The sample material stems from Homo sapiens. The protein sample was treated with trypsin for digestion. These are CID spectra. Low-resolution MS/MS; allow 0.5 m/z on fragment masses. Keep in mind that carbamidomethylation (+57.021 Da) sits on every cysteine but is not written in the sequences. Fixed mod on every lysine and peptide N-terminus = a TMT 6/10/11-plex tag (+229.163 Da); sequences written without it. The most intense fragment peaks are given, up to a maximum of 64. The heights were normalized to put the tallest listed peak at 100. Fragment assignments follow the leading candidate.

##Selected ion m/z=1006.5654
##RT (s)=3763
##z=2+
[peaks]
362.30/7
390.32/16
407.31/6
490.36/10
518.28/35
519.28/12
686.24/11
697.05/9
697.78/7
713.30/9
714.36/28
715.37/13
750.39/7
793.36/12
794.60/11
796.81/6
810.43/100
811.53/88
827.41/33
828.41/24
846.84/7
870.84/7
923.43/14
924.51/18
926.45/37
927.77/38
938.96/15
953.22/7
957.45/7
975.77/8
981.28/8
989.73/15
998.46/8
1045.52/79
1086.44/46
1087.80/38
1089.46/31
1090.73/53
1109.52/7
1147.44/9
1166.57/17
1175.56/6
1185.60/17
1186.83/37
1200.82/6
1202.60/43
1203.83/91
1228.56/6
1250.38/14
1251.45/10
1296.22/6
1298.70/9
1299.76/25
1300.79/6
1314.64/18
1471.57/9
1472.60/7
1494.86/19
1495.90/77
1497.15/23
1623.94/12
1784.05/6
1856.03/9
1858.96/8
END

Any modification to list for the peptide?
No reportable modification.

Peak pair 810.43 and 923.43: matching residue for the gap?
Spacing 113.00 -> leucine or isoleucine (L/I), residue mass 113.08.

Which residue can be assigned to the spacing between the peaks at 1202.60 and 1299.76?
That is a gap of 97.16, so it matches proline (P) (residue mass 97.05).

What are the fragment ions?
713.30 y6, 810.43 y7, 923.43 y8, 1086.44 y9, 1185.60 y10, 1298.70 y11, 1494.86 y13, 390.32 b1, 518.28 b2, 714.36 b4, 827.41 b5, 926.45 b6, 1089.46 b7, 1202.60 b8, 1299.76 b9, 793.36 y7-17, 362.30 a1, 490.36 a2, 998.46 precursor-17^2+, 519.28 b2 M+1, 715.37 b4 M+1, 1300.79 b9 M+1

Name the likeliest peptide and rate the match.
CQPVLVYIPPQAELR (99%)

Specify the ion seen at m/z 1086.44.
At m/z 1086.44: y9, corresponding to the last 9 residues (YIPPQAELR), charge 1+.